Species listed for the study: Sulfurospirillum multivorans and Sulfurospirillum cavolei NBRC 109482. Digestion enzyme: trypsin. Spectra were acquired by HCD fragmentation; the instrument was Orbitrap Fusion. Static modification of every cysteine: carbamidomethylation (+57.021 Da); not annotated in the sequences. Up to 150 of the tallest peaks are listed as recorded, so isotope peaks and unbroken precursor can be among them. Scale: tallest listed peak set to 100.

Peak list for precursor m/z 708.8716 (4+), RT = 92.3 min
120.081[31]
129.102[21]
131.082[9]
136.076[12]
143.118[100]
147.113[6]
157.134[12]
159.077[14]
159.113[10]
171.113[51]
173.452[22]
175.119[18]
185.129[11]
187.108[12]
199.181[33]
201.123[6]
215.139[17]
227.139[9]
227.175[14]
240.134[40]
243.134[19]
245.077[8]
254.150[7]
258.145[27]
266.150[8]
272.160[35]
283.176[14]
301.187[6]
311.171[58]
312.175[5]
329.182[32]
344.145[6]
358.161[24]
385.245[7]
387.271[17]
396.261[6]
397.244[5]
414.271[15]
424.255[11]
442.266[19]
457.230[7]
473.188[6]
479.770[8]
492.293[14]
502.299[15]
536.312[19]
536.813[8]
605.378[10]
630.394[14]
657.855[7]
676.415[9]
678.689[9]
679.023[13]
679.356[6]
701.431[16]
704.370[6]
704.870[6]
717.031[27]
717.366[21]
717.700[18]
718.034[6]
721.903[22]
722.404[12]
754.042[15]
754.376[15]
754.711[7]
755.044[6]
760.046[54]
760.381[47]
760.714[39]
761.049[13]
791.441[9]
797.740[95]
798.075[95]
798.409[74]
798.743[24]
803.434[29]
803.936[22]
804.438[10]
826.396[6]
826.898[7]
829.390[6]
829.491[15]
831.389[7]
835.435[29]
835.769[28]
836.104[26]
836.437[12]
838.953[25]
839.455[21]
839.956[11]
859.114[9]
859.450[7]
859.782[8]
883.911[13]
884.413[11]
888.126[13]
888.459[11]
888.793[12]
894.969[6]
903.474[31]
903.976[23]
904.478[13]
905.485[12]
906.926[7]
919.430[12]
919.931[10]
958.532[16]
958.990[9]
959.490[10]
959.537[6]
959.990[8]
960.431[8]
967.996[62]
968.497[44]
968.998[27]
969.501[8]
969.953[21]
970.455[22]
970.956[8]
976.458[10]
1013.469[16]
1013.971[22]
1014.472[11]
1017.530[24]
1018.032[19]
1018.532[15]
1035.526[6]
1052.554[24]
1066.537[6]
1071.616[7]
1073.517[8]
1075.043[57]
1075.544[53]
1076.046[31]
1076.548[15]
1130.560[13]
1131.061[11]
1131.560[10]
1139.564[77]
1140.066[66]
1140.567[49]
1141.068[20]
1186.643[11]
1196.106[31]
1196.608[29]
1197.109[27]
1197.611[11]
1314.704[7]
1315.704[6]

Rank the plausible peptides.
GLSAIIEDVEEAYKQDIEQAKDLVR
Estimated confidence: high, 99%
Also possible: none

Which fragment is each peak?
131.08 int(SA-CO) | 136.08 imm(Y) | 143.12 a2 | 157.13 int(AI-CO) | 159.08 int(SA) | 171.11 b2 | 175.12 y1 | 185.13 int(AI) | 199.18 int(II-CO) | 201.12 int(LS) | 215.14 int(IE-CO) | 227.18 int(II) | 240.13 b3-H2O | 243.13 int(IE) | 245.08 int(ED) | 254.15 int(LSA-H2O) | 258.15 b3 | 272.16 int(LSA) | 301.19 a4 | 311.17 b4-H2O | 312.18 b4-H2O 13C | 329.18 b4 | 344.15 int(EDV) | 358.16 int(IED) | 385.25 int(LSAI) | 387.27 y3 | 414.27 a5 | 424.26 b5-H2O | 442.27 b5 | 457.23 int(IEDV) | 473.19 int(EDVE) | 479.77 y8^2 | 502.30 y4 | 536.31 y9^2 | 536.81 y9^2 13C | 630.39 y5 | 657.86 y11^2 | 678.69 y17^3 | 679.02 y17^3 13C | 679.36 y17^3 13C2 | 701.43 y6 | 704.37 precursor-H2O^4 | 717.03 y18^3 | 717.37 y18^3 13C | 717.70 y18^3 13C2 | 718.03 y18^3 13C3 | 721.90 y12^2 | 722.40 y12^2 13C | 760.05 y19^3 | 760.38 y19^3 13C | 760.71 y19^3 13C2 | 761.05 y19^3 13C3 | 797.74 y20^3 | 798.08 y20^3 13C | 798.41 y20^3 13C2 | 798.74 y20^3 13C3 | 803.43 y13^2 | 803.94 y13^2 13C | 804.44 y13^2 13C2 | 829.49 y7 | 835.44 y21^3 | 835.77 y21^3 13C | 836.10 y21^3 13C2 | 836.44 y21^3 13C3 | 838.95 y14^2 | 839.46 y14^2 13C | 839.96 y14^2 13C2 | 859.11 y22^3 | 859.45 y22^3 13C | 859.78 y22^3 13C2 | 888.13 y23^3 | 888.46 y23^3 13C | 888.79 y23^3 13C2 | 903.47 y15^2 | 903.98 y15^2 13C | 904.48 y15^2 13C2 | 958.53 y8 | 958.99 y16-H2O^2 | 959.49 y16-H2O^2 13C | 959.54 y8 13C | 959.99 y16-H2O^2 13C2 | 968.00 y16^2 | 968.50 y16^2 13C | 969.00 y16^2 13C2 | 969.50 y16^2 13C3 | 1017.53 y17^2 | 1018.03 y17^2 13C | 1018.53 y17^2 13C2 | 1071.62 y9 | 1075.04 y18^2 | 1075.54 y18^2 13C | 1076.05 y18^2 13C2 | 1076.55 y18^2 13C3 | 1130.56 y19-H2O^2 | 1131.06 y19-H2O^2 13C | 1131.56 y19-H2O^2 13C2 | 1139.56 y19^2 | 1140.07 y19^2 13C | 1140.57 y19^2 13C2 | 1141.07 y19^2 13C3 | 1186.64 y10 | 1196.11 y20^2 | 1196.61 y20^2 13C | 1197.11 y20^2 13C2 | 1197.61 y20^2 13C3 | 1314.70 y11 | 1315.70 y11 13C
Probable second peptide in the scan: MVNQELNFVFNDAIAFVR [z=3] - 492.29 y4 | 605.38 y5 | 676.42 y6 | 791.44 y7 | 829.39 b7 | 905.49 y8 | 976.46 b8 | 1052.55 y9